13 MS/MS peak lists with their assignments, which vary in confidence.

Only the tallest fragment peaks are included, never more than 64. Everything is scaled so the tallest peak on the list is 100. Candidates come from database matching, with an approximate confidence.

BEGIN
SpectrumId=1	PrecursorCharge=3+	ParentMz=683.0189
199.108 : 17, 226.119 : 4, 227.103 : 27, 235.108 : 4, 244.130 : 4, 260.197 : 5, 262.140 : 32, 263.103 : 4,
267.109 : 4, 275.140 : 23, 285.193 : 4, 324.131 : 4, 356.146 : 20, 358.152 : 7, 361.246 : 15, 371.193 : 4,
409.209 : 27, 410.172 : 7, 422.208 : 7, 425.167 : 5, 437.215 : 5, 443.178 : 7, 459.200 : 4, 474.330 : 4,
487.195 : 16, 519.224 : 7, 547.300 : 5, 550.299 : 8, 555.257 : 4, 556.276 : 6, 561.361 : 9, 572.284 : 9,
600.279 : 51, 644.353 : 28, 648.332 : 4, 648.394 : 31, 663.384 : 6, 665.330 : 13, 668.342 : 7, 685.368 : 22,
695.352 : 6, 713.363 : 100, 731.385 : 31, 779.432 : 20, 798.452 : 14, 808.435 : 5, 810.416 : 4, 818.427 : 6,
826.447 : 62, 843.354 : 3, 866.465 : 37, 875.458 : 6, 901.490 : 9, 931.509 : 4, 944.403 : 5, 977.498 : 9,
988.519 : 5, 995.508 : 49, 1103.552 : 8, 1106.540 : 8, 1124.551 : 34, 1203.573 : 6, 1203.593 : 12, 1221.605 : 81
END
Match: YGHELIIPEESMSSITLK
Conf.: 0.99
Calculated mass: 2046.0343 Da | Mass error: +0.3 ppm | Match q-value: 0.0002 | Organism: Saccharomyces cerevisiae
Annotation: 199.108 is int(PE-CO); 227.103 is int(PE); 260.197 is y2+; 267.109 is int(HE); 324.131 is int(GHE); 356.146 is int(PEE); 358.152 is b3+; 361.246 is y3+; 437.215 is int(GHEL); 443.178 is int(PEES); 459.200 is a4+; 474.330 is y4+; 487.195 is b4+; 561.361 is y5+; 572.284 is a5+; 600.279 is b5+; 648.394 is y6+; 685.368 is a6+; 695.352 is b6-H2O+; 713.363 is b6+; 779.432 is y7+; 798.452 is a7+; 808.435 is b7-H2O+; 826.447 is b7+; 866.465 is y8+; 977.498 is y9-H2O+; 995.508 is y9+; 1106.540 is y10-H2O+; 1124.551 is y10+; 1203.593 is y11-H2O+; 1221.605 is y11+

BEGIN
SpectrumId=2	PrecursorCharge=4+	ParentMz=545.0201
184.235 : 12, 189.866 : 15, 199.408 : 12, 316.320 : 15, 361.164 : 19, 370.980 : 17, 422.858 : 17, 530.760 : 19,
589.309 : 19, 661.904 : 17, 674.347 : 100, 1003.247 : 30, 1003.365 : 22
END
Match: KSIQEHPDKNPNDPTATER
Conf.: 0.60
Annotation: 589.309 is b10++; 674.347 is y6+

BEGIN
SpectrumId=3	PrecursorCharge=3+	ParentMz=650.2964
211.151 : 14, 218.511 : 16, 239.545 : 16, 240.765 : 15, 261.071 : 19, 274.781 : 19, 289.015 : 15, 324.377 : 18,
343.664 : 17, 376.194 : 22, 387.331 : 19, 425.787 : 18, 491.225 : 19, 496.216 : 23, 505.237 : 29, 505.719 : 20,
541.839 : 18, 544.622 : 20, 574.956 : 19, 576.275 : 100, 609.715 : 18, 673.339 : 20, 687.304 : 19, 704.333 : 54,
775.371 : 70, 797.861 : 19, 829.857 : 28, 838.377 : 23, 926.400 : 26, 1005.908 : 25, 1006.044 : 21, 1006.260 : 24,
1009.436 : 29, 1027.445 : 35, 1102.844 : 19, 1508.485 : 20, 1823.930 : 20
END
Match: TTQSHEQGGTFAQAESNR
Conf.: 0.90
Calculated mass: 1947.8671 Da | Mass error: +0.1 ppm | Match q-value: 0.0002 | Organism: Saccharomyces cerevisiae
Annotation: 343.664 is y6-H2O++; 376.194 is y3+; 505.237 is y4+; 576.275 is y5+; 687.304 is b13++; 704.333 is y6+; 775.371 is y7+; 926.400 is b9+; 1009.436 is b10-H2O+; 1027.445 is b10+

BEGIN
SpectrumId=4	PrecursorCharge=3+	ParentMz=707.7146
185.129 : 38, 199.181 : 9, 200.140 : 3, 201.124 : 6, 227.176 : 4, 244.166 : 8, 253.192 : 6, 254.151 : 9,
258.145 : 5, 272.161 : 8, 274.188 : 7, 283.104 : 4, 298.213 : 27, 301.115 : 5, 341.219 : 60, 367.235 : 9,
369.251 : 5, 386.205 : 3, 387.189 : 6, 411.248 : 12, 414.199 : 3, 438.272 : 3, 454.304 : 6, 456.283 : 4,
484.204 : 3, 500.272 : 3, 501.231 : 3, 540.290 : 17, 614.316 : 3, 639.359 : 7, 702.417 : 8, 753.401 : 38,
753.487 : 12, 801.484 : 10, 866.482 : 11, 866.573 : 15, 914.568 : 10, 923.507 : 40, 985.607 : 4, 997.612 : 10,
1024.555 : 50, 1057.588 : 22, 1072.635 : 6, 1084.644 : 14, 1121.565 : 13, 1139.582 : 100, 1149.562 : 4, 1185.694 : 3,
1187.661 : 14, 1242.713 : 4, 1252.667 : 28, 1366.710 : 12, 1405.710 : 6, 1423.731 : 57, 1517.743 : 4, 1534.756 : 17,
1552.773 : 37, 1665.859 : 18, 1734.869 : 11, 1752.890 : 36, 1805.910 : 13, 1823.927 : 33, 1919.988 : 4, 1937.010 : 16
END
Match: LALDNYEIVKSNGNRLSSK
Conf.: 0.60
Annotation: 185.129 is b2+; 298.213 is b3+; 1805.910 is y16-H2O+; 1823.927 is y16+; 1919.988 is y17-NH3+; 1937.010 is y17+

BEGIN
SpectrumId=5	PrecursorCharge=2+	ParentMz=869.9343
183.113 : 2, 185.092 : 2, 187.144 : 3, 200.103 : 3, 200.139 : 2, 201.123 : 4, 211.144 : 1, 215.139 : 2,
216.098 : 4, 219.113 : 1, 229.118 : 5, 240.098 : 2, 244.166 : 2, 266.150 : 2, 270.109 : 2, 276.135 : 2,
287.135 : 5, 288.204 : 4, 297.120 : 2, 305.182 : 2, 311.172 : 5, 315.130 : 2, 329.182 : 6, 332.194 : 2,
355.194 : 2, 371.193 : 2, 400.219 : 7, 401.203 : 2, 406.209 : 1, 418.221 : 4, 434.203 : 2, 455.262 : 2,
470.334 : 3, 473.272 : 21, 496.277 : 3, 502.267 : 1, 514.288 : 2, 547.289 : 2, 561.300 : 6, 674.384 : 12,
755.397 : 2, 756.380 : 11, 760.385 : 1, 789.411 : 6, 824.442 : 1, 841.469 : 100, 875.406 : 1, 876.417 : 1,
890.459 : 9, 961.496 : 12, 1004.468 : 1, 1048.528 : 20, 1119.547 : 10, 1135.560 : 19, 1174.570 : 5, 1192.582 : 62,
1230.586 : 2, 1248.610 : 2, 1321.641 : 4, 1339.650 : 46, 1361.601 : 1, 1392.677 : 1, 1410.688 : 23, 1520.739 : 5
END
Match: LSQAFGSSATDISGELR
Conf.: 0.99
Calculated mass: 1737.8533 Da | Mass error: +0.4 ppm | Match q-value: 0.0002 | Organism: Saccharomyces cerevisiae
Annotation: 183.113 is b2-H2O+; 200.103 is int(QA); 201.123 is b2+; 216.098 is int(SQ); 219.113 is int(AF); 229.118 is int(DI); 276.135 is int(AFG); 287.135 is int(SQA); 288.204 is y2+; 311.172 is b3-H2O+; 329.182 is b3+; 400.219 is b4+; 401.203 is int(ATDI); 434.203 is int(SQAF); 547.289 is b5+; 561.300 is y5+; 674.384 is y6+; 789.411 is y7+; 890.459 is y8+; 961.496 is y9+; 1048.528 is y10+; 1135.560 is y11+; 1174.570 is y12-H2O+; 1192.582 is y12+; 1321.641 is y13-H2O+; 1339.650 is y13+; 1392.677 is y14-H2O+; 1410.688 is y14+; 1520.739 is y15-H2O+

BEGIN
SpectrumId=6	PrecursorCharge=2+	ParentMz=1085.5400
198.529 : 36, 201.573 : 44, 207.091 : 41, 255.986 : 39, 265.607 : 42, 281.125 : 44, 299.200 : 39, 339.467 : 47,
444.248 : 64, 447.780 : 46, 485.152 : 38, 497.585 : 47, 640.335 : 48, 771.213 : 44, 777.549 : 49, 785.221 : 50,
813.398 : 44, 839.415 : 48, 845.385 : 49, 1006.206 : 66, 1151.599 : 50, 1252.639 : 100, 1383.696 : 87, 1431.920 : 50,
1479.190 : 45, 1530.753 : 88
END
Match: NPSIDLFMTALQSTLDFEK
Conf.: 0.90
Calculated mass: 2169.0664 Da | Mass error: -0.4 ppm | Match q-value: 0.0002 | Organism: Saccharomyces cerevisiae
Annotation: 281.125 is b3-H2O+; 640.335 is b6+; 839.415 is y7+; 1151.599 is y10+; 1252.639 is y11+; 1383.696 is y12+; 1530.753 is y13+

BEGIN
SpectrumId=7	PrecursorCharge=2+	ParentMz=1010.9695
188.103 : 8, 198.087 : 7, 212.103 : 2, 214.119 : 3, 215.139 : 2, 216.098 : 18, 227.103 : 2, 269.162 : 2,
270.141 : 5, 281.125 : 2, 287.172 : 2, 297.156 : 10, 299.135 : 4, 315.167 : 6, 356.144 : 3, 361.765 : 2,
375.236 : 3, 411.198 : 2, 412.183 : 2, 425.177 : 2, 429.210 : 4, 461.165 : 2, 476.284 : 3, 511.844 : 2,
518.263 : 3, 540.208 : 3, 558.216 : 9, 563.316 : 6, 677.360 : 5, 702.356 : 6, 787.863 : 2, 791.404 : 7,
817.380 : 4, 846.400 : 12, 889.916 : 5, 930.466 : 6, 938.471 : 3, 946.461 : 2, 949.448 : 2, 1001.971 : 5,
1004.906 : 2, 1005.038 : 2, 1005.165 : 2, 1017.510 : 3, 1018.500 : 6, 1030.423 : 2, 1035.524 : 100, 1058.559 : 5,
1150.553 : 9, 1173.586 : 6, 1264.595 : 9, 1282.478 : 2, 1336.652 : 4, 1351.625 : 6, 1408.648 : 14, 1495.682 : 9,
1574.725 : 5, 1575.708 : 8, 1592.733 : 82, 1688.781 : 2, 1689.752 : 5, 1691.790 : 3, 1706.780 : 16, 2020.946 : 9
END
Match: NTVNPSGSNDPFNNSTSLR
Conf.: 0.99
Calculated mass: 2019.9246 Da | Mass error: -0.1 ppm | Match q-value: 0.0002 | Organism: Saccharomyces cerevisiae
Annotation: 188.103 is a2+; 198.087 is b2-H2O+; 212.103 is int(NP); 214.119 is int(VN); 216.098 is b2+; 281.125 is int(NPS-H2O); 287.172 is a3+; 297.156 is b3-H2O+; 299.135 is int(NPS); 315.167 is b3+; 375.236 is y3+; 411.198 is b4-H2O+; 412.183 is b4-NH3+; 429.210 is b4+; 476.284 is y4+; 518.263 is y9++; 558.216 is int(PSGSND); 563.316 is y5+; 677.360 is y6+; 787.863 is y15-H2O++; 791.404 is y7+; 938.471 is y8+; 1001.971 is precursor-H2O++; 1017.510 is y9-H2O+; 1018.500 is y9-NH3+; 1035.524 is y9+; 1150.553 is y10+; 1264.595 is y11+; 1351.625 is y12+; 1408.648 is y13+; 1495.682 is y14+; 1574.725 is y15-H2O+; 1575.708 is y15-NH3+; 1592.733 is y15+; 1689.752 is y16-NH3+; 1706.780 is y16+; 2020.946 is precursor+

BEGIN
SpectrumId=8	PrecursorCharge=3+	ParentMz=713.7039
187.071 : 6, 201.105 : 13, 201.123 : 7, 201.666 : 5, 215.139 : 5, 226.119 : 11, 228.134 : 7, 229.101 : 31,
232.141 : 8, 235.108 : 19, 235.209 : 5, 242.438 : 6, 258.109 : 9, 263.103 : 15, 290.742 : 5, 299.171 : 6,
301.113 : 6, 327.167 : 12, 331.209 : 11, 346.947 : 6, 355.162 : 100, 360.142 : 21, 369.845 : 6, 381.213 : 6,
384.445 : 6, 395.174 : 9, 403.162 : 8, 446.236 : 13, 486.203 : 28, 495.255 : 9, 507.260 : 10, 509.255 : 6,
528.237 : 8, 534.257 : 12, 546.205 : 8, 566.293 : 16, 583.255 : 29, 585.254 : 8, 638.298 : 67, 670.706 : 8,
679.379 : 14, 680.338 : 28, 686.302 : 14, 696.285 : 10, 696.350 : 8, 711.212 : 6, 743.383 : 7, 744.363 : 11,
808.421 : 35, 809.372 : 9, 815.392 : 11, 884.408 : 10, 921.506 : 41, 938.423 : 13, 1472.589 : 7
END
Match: DFTGIQVAADSLIELANAYK
Conf.: 0.90
Calculated mass: 2138.0895 Da | Mass error: +0.1 ppm | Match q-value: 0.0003 | Organism: Saccharomyces cerevisiae
Annotation: 235.108 is a2+; 258.109 is int(AAD); 263.103 is b2+; 299.171 is int(GIQ); 381.213 is y3+; 403.162 is b4-H2O+; 495.255 is y4+; 534.257 is b5+; 566.293 is y5+; 679.379 is y6+; 744.363 is b7-NH3+; 808.421 is y7+; 815.392 is b8-NH3+; 921.506 is y8+

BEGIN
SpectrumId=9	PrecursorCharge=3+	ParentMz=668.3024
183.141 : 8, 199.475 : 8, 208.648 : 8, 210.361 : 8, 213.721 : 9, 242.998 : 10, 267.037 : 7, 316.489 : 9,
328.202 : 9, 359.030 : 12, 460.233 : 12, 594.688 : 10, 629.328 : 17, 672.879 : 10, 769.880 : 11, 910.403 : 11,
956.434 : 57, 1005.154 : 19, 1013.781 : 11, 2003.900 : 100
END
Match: AMETHPDKHPDDPDAQAK
Conf.: 0.60
Annotation: 629.328 is y6+; 910.403 is b8+; 956.434 is y9+

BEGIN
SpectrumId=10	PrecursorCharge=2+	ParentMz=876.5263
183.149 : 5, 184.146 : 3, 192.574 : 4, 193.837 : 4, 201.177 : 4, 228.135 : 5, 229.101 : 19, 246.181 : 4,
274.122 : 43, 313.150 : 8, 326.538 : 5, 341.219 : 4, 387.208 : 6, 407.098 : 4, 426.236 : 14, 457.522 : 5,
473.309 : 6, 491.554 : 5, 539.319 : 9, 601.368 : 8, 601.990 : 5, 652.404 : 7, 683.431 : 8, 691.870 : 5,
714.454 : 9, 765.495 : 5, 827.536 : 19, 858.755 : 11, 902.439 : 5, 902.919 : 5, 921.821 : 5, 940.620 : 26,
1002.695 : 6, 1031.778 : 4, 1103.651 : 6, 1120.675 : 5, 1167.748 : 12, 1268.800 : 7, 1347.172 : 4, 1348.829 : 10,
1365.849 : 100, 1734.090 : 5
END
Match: AAMLPTNIILLQNLVK
Conf.: 0.99
Calculated mass: 1751.0379 Da | Mass error: +0.1 ppm | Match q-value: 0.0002 | Organism: Saccharomyces cerevisiae
Annotation: 228.135 is int(NI); 246.181 is y2+; 274.122 is b3+; 313.150 is int(PTN); 341.219 is int(NII); 387.208 is b4+; 426.236 is int(LPTN); 473.309 is y4+; 539.319 is int(PTNII); 601.368 is y5+; 652.404 is int(PTNIIL); 683.431 is y12++; 714.454 is y6+; 827.536 is y7+; 940.620 is y8+; 1167.748 is y10+; 1268.800 is y11+; 1348.829 is y12-NH3+; 1365.849 is y12+

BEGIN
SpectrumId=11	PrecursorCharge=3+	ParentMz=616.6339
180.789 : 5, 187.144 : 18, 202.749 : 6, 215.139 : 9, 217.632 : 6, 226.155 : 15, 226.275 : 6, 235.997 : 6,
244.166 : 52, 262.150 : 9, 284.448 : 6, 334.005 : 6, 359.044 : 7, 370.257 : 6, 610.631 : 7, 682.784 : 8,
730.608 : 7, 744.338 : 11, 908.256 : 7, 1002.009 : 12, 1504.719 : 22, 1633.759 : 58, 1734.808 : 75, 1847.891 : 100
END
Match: LTEDNKKEEDSESVPK
Conf.: 0.90
Calculated mass: 1846.8796 Da | Mass error: +0.1 ppm | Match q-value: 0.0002 | Organism: Saccharomyces cerevisiae
Annotation: 187.144 is a2+; 215.139 is b2+; 226.155 is y2-H2O+; 244.166 is y2+; 610.631 is precursor-H2O+++; 744.338 is y7-NH3+; 1504.719 is y13+; 1633.759 is y14+; 1734.808 is y15+; 1847.891 is precursor+

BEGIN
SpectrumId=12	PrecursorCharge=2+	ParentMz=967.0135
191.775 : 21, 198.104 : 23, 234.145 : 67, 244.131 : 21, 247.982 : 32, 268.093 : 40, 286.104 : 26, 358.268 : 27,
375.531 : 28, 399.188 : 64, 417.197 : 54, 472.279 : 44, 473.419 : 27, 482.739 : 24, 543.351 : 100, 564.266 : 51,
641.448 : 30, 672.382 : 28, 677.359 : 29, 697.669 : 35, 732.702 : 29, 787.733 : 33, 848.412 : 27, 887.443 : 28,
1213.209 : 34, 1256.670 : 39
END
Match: (ac)-SSSLFILDENLEPLVSK
Conf.: 0.90
Calculated mass: 1932.0092 Da | Mass error: +1.7 ppm | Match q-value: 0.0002 | Organism: Saccharomyces cerevisiae
Annotation: 234.145 is y2+; 286.104 is b3-H2O+; 399.188 is b4-H2O+; 417.197 is b4+; 543.351 is y5+; 564.266 is b5+; 672.382 is y6+; 677.359 is b6+; 887.443 is b8-H2O+; 1256.670 is y11+

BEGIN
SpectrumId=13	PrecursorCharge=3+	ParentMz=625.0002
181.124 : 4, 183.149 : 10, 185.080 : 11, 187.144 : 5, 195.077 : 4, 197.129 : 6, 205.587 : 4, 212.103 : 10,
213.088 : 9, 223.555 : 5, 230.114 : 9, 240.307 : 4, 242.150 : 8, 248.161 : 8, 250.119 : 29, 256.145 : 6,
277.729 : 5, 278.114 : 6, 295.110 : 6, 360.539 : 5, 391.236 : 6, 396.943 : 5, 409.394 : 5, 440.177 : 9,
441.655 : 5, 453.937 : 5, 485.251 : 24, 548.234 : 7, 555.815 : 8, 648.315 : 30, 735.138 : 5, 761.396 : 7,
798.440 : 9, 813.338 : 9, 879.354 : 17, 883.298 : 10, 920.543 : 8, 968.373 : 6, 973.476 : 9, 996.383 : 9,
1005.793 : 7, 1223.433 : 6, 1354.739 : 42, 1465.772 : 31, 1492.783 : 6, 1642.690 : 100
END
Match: NYIQPFHELQELLTK
Conf.: 0.90
Calculated mass: 1871.9781 Da | Mass error: +0.3 ppm | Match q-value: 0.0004 | Organism: Saccharomyces cerevisiae
Annotation: 181.124 is y3++; 248.161 is y2+; 250.119 is a2+; 278.114 is b2+; 555.815 is y9++; 798.440 is y13++; 1354.739 is y11+; 1465.772 is y12-NH3+

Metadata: The analysed material came from Saccharomyces cerevisiae. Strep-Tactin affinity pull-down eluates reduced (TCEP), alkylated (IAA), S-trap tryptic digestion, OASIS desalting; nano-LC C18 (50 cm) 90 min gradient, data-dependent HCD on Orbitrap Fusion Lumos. Protein cleavage by trypsin. Measured on Orbitrap Fusion Lumos. Charge deconvolution was applied to those fragments whose charge was readable.